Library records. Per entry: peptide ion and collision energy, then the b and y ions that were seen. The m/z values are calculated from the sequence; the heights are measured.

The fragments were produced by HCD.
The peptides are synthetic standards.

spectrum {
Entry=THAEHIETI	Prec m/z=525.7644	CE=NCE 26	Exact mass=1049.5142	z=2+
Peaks
132.1019 : 351 y1
233.1496 : 599 y2
239.1139 : 391 b2
409.6932 : 742 b7^2+
460.2170 : 999 b8^2+
576.2525 : 467 b5
689.3365 : 197 b6
812.4149 : 344 y7
818.3792 : 450 b7
}

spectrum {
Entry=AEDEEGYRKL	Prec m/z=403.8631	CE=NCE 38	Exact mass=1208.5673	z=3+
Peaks
132.1019 : 50 y1
201.0870 : 133 b2
260.1969 : 119 y2
316.1139 : 32 b3
318.6950 : 56 y5^2+
383.2163 : 15 y6^2+
416.2980 : 157 y3
579.3613 : 147 y4
636.3828 : 999 y5
765.4254 : 542 y6
894.4680 : 119 y7
1009.4949 : 52 y8
}

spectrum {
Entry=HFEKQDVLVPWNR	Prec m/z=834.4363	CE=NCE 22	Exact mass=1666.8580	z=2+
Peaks
285.1346 : 316 b2
414.1772 : 157 b3
542.2722 : 161 b4
572.2939 : 999 y4
671.3624 : 175 y5
765.9068 : 141 y12^2+
784.4464 : 205 y6
785.3577 : 175 b6
883.5148 : 181 y7
997.5101 : 194 b8
998.5418 : 209 y8
1096.5786 : 607 b9
1126.6003 : 198 y9
1383.7379 : 282 y11
}

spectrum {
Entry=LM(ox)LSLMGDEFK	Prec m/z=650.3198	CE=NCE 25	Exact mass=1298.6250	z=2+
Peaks
147.1128 : 25 y1
261.1267 : 584 b2
294.1812 : 61 y2
374.2108 : 192 b3
423.2238 : 29 y3
461.2428 : 84 b4
520.2601 : 13 y9^2+
538.2507 : 22 y4
574.3269 : 36 b5
593.7778 : 156 y10^2+
595.2722 : 217 y5
705.3674 : 37 b6
726.3127 : 231 y6
839.3968 : 188 y7
877.4158 : 13 b8
926.4288 : 500 y8
1006.4584 : 17 b9
1039.5128 : 999 y9
1153.5269 : 5 b10
1186.5482 : 47 y10
}

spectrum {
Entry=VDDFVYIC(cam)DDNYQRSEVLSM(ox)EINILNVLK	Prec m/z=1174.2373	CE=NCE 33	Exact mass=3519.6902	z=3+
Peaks
147.1128 : 115 y1
215.1026 : 155 b2
260.1969 : 198 y2
330.1296 : 999 b3
359.2653 : 135 y3
473.3082 : 308 y4
477.1980 : 843 b4
576.2664 : 241 b5
586.3923 : 219 y5
699.4763 : 77 y6
739.3297 : 129 b6
813.5193 : 189 y7
852.4138 : 30 b7
926.6033 : 70 y8
1055.6459 : 81 y9
1140.1068 : 39 y19^2+
1197.6204 : 45 y20^2+
1202.6813 : 43 y10
1289.7134 : 83 y11
1335.1490 : 127 y22^2+
1391.6912 : 86 y23^2+
1473.2228 : 109 y24^2+
}

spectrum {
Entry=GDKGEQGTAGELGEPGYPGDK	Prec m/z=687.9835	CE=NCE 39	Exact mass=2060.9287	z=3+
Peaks
147.1128 : 68 y1
173.0557 : 8 b2
262.1397 : 89 y2
301.1506 : 31 b3
319.1612 : 120 y3
358.1721 : 30 b4
367.1794 : 122 y7^2+
416.2140 : 999 y4
487.2147 : 51 b5
579.2773 : 70 y5
615.2733 : 41 b6
636.2988 : 102 y6
672.2947 : 24 b7
733.3515 : 351 y7
773.3424 : 25 b8
844.3795 : 36 b9
862.3941 : 7 y8
901.4010 : 35 b10
919.4156 : 60 y9
1030.4436 : 53 b11
1032.4996 : 11 y10
1200.5491 : 7 b13
1329.5917 : 7 b14
}

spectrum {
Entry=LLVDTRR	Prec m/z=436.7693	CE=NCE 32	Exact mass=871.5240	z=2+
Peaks
175.1190 : 935 y1
227.1754 : 842 b2
274.1510 : 186 y4^2+
323.6852 : 559 y5^2+
326.2438 : 37 b3
331.2201 : 46 y2
380.2272 : 999 y6^2+
432.2677 : 494 y3
441.2708 : 83 b4
542.3184 : 16 b5
547.2947 : 343 y4
646.3631 : 502 y5
698.4196 : 158 b6
759.4471 : 109 y6
}